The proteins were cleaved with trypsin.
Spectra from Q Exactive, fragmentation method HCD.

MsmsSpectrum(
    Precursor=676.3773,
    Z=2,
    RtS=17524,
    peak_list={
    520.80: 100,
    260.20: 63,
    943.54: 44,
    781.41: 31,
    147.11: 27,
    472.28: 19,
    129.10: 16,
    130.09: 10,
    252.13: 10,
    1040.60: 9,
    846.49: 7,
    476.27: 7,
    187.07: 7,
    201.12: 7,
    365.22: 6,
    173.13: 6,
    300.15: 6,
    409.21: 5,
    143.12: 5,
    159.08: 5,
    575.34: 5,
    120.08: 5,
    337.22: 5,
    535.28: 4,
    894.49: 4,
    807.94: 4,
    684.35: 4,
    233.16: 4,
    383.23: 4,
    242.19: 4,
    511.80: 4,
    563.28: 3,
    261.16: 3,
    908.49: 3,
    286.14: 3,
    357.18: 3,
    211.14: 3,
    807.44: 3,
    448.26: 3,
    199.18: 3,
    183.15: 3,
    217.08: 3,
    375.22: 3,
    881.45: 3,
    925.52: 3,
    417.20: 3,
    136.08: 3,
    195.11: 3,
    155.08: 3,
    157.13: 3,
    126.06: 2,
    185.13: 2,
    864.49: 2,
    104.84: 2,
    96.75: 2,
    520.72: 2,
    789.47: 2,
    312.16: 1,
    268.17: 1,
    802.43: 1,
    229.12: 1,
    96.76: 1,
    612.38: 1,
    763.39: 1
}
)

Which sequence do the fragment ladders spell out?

Precursor: m/z 676.3773; charge: 2+; neutral mass: 1350.740 Da.

Starting from water plus a proton (19.018), the y series reads from the C-terminus:
y1 147.11: +128.09 = K
y2 260.20: +113.09 = L/I
y3 375.22: +115.02 = D
y4 476.27: +101.05 = T
y5 575.34: +99.07 = V
y7 789.47: +214.13 = a gap, perhaps L/I + T
y8 846.49: +57.02 = G
y9 943.54: +97.05 = P
y10 1040.60: +97.06 = P
Interval from the last y ion to the full peptide (MH+): 311.15 = an unresolved gap

We read the b series from the N-terminus, starting from a proton (1.007):
b(n) 312.16: +311.15 = an unresolved gap
b(n) 409.21: +97.05 = P
b(n) 563.28: +154.07 = a gap, perhaps G + P

What the steps support is <311.15>PPG<214.13>VTDLK; they leave the rest open. Any L could be I.

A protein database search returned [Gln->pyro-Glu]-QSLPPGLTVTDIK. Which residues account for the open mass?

- [Gln->pyro-Glu]-QSL: calculated 311.148, observed 311.15
- LT: calculated 214.132, observed 214.13
Total: 1350.739 Da calculated, 1350.740 Da from the precursor.

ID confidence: 99%
Fragment ions:
  129.10 y1-H2O
  130.09 y1-NH3
  147.11 y1
  155.08 int. PG
  173.13 int. SL-CO
  183.15 int. LP-CO
  195.11 int. PP
  201.12 int. SL
  211.14 int. LP
  217.08 int. TD
  229.12 int. DI
  242.19 y2-H2O
  252.13 int. PPG
  260.20 y2
  268.17 int. PGL
  312.16 b3
  365.22 int. LPPG
  375.22 y3
  409.21 b4
  417.20 int. TVTD
  472.28 y9²⁺
  476.27 y4
  511.80 y10-H2O²⁺
  520.80 y10²⁺
  535.28 a6
  563.28 b6
  575.34 y5
  789.47 y7
  846.49 y8
  943.54 y9
  1040.60 y10